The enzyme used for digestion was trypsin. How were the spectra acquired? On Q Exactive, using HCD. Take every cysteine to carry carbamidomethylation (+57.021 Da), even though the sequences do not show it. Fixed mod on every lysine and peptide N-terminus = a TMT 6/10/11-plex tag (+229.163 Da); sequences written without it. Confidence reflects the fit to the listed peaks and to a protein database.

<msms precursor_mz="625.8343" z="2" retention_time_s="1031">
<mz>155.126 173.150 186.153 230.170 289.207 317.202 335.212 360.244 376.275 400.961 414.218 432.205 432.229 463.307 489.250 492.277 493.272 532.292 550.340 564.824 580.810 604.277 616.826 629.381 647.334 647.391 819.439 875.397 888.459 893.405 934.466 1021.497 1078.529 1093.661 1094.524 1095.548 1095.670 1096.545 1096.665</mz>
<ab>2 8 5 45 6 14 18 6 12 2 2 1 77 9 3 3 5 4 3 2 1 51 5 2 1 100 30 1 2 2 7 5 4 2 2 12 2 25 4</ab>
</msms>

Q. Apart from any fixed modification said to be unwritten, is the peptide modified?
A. Yes. Modification(s): deamidation on N2.

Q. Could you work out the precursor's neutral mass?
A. 1249.654 Da, found by subtracting 1.00728 from the m/z and multiplying the difference by 2.

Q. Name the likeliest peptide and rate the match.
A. SN(+0.98)GDPSSK (99%)

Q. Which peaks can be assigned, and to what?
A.
- 647.391: y4
- 432.229: b2
- 604.277: b4
- 230.170: intact tag
- 819.439: y6
- 317.202: b1
- 376.275: y1
- 463.307: y2
- 934.466: y7
- 289.207: a1
- 616.826: precursor-H2O²⁺
- 489.250: b3
- 550.340: y3
- 629.381: y4-H2O
- 414.218: b2-H2O
- 875.397: b7

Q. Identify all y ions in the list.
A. y1, y2, y3, y4, y6 and y7.

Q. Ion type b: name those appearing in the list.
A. b1, b2, b3, b4 and b7.

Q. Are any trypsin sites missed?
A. Missed cleavages: none.